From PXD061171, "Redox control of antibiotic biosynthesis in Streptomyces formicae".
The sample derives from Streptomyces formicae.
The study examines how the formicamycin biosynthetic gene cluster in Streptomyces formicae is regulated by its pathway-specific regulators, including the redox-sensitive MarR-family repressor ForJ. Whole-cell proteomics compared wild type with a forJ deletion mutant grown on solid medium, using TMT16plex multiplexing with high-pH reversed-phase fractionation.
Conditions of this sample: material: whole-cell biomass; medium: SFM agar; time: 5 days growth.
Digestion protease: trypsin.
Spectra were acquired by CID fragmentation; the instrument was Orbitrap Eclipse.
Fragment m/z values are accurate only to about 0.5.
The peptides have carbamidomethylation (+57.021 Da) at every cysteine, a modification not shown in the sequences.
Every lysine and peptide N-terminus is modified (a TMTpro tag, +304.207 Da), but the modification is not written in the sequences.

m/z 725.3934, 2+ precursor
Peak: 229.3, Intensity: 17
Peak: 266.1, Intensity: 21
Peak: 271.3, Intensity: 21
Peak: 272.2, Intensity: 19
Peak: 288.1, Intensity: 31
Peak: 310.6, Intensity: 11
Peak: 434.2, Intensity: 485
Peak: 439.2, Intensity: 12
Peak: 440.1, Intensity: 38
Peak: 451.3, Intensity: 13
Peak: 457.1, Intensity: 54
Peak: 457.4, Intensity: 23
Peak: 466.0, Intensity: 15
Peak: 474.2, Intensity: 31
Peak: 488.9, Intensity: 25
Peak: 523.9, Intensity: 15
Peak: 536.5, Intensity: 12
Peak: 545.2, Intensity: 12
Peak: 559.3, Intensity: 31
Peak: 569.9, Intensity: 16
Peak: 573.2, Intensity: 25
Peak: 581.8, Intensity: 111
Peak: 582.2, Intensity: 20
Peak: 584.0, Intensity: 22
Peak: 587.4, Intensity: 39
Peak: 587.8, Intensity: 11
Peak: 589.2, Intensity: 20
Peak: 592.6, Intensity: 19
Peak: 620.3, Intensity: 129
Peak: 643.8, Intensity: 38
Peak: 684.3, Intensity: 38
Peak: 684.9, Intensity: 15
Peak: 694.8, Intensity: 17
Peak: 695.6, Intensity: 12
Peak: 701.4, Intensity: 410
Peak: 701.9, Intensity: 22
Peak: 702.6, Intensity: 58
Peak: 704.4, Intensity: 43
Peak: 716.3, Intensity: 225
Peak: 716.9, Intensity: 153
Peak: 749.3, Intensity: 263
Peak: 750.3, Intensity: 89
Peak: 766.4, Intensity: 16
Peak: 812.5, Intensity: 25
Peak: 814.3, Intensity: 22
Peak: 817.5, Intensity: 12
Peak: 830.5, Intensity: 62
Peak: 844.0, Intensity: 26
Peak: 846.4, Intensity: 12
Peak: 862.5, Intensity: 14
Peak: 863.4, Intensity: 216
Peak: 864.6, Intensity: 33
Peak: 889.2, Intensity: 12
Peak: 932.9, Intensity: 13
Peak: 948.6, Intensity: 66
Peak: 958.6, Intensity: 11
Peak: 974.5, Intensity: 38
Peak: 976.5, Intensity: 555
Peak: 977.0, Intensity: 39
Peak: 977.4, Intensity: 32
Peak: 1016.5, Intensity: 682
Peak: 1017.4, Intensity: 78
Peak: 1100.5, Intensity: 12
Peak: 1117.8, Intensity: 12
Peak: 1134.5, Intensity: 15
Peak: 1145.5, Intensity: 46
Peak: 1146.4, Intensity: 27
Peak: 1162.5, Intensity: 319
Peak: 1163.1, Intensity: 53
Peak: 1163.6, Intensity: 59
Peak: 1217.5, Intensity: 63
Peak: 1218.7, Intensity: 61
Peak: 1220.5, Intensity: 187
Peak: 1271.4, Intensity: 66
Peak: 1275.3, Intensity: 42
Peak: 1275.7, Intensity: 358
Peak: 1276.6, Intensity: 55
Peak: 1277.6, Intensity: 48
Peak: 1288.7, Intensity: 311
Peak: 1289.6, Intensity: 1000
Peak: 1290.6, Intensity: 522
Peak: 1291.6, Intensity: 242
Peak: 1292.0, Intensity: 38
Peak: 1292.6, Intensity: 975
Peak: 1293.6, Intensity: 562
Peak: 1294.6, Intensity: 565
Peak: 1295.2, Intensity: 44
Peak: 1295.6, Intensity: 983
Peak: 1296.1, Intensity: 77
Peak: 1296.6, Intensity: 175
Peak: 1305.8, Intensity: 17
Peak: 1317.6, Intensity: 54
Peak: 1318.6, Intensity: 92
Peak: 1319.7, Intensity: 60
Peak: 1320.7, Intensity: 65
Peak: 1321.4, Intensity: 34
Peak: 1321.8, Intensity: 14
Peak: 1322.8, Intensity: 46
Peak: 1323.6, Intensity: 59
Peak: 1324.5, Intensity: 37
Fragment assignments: 1016.5 (y7) | 976.5 (b5) | 434.2 (b1) | 701.4 (y5) | 1275.7 (b7) | 1162.5 (b6) | 749.3 (b3) | 716.3 (precursor-H2O++) | 863.4 (b4) | 620.3 (b2) | 750.3 (b3 isotope) | 1017.4 (y7 isotope) | 830.5 (y6) | 1276.6 (b7 isotope) | 1145.5 (b6-NH3) | 587.4 (y4) | 684.3 (y5-NH3) | 288.1 (y2) | 474.2 (y3) | 1146.4 (b6-NH3 isotope) | 812.5 (y6-H2O)
Sequences that fit:
1. EWENIWLR 99%
Monoisotopic mass: 1448.7737 Da
Backbone bonds with an ion: 7 of 7
Residues whose order the peaks leave open: none